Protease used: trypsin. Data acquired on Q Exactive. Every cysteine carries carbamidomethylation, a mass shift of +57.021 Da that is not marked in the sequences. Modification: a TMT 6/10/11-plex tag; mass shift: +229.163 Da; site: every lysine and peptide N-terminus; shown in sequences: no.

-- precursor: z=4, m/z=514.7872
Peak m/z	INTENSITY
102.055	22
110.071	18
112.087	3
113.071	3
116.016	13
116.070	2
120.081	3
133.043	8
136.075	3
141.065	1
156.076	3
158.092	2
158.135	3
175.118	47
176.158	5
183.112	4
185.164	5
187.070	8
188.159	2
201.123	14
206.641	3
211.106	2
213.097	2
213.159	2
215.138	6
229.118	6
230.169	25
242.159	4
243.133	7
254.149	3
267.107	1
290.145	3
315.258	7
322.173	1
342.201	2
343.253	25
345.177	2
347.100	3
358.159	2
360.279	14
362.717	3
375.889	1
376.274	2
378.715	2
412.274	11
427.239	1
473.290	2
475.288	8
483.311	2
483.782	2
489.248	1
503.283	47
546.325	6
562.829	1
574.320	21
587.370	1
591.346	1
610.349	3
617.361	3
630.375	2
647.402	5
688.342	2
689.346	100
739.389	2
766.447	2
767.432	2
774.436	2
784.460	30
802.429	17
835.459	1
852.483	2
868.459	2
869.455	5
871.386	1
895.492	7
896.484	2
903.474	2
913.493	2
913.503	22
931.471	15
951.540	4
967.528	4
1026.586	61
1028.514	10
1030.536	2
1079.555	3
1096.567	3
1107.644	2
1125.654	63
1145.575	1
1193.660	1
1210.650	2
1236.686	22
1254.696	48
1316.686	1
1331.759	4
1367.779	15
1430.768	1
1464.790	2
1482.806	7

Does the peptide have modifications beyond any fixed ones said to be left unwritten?
No, there is none to report.

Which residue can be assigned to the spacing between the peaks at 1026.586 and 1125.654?
That is a gap of 99.068, so it matches valine (V) (residue mass 99.068).

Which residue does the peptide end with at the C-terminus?
Arginine [R].

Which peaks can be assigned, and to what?
689.346 [b4]; 1125.654 [y7]; 1026.586 [y6]; 1254.696 [y8]; 503.283 [b2]; 175.118 [y1]; 784.460 [y4]; 230.169 [cleaved tag]; 343.253 [b1]; 102.055 [Imm-E]; 913.503 [y5]; 1236.686 [y8-H2O]; 574.320 [b3]; 110.071 [Imm-H]; 802.429 [b5]; 931.471 [b6]; 1367.779 [y9]; 201.123 [int DL-CO]; 133.043 [Imm-C(cam)]; 475.288 [a2]; 187.070 [int AD]; 315.258 [a1]; 1482.806 [y10]; 243.133 [int LE]; 895.492 [y5-H2O]; 215.138 [int LE-CO]; 546.325 [a3]; 229.118 [int DL]; 185.164 [int VL-CO]; 647.402 [y3]; 347.100 [int CAD]; 610.349 [int HKD]; 112.087 [Imm-R-NH3]; 290.145 [y2]; 774.436 [a5]; 767.432 [y4-NH3]; 158.092 [y1-NH3]; 630.375 [y3-NH3]; 896.484 [y5-NH3]; 358.159 [int DLE]; 213.159 [int VL]; 1464.790 [y10-H2O]; 342.201 [int LEV]; 473.290 [int KD]; 766.447 [y4-H2O]; 1107.644 [y7-H2O]; 903.474 [a6]; 739.389 [int EHKD]; 1030.536 [b7]; 267.107 [int EH]; 375.889 [y7^3]

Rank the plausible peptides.
1) ICADLEVLEHKDR (99%)

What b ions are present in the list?
b1, b2, b3, b4, b5, b6 and b7.

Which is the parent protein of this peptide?
Propionyl-CoA carboxylase beta chain, mitochondrial (NEMVEDRAFT_v1g188859, A7SED5), residues 523 to 535.